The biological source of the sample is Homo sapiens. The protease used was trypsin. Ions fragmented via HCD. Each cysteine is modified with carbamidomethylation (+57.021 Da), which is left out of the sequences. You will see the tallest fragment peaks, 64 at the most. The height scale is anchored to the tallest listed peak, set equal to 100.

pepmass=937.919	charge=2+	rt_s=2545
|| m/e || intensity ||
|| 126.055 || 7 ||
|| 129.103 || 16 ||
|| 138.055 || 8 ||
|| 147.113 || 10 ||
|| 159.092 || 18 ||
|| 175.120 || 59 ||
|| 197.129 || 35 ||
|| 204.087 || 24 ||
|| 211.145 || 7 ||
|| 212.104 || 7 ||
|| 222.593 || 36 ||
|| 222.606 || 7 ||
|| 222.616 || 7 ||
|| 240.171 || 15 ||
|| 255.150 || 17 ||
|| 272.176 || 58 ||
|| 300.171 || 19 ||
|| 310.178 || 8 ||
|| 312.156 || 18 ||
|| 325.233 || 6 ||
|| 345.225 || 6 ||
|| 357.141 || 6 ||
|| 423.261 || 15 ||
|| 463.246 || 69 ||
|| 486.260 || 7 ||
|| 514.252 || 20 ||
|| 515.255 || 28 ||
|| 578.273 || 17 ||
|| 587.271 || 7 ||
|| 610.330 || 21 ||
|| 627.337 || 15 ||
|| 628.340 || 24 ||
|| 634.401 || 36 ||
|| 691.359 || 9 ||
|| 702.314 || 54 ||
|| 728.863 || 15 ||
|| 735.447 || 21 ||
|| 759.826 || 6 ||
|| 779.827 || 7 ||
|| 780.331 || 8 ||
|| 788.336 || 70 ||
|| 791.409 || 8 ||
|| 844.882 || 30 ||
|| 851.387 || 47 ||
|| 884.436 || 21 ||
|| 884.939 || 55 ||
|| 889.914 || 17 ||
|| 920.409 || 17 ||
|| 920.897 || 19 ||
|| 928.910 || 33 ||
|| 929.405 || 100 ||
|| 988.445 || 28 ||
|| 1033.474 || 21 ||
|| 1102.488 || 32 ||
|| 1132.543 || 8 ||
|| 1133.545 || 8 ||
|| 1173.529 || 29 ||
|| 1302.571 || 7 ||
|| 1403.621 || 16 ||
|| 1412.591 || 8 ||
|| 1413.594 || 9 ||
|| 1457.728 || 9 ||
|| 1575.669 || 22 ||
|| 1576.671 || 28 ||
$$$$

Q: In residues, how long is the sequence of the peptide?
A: A total of 15 residues.

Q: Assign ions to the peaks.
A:
y1 +R: 175.120
y3 +CK: 463.246
y4 +D: 578.273
y5 +L: 691.359
y6 +C: 851.387
y7 +H: 988.445
y8 +N: 1102.488
y9 +A: 1173.529
y9(2+): 587.271
y10 +E: 1302.571
y11 +T: 1403.621
y12(2+) +D: 759.826
y13 +G: 1575.669
y13(2+): 788.336
y14(2+) +L: 844.882
b2 +WL: 300.171
b6: 702.314
b12: 1412.591
y13-NH3(2+): 779.827
a2: 272.176
parent-H2O(2+): 928.910
parent-NH3(2+): 929.405
imm(W): 159.092
y13-NH3(2+) 13C: 780.331
b12 13C: 1413.594
y13 13C: 1576.671

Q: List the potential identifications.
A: WLGDTEANHCLDCKR (high)

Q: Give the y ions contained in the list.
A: y1, y3, y4, y5, y6, y7, y8, y9, y10, y11, y12, y13 and y14.

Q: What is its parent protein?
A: FYVE and coiled-coil domain-containing protein 1 (FYCO1, Q9BQS8), residues 1170 to 1184.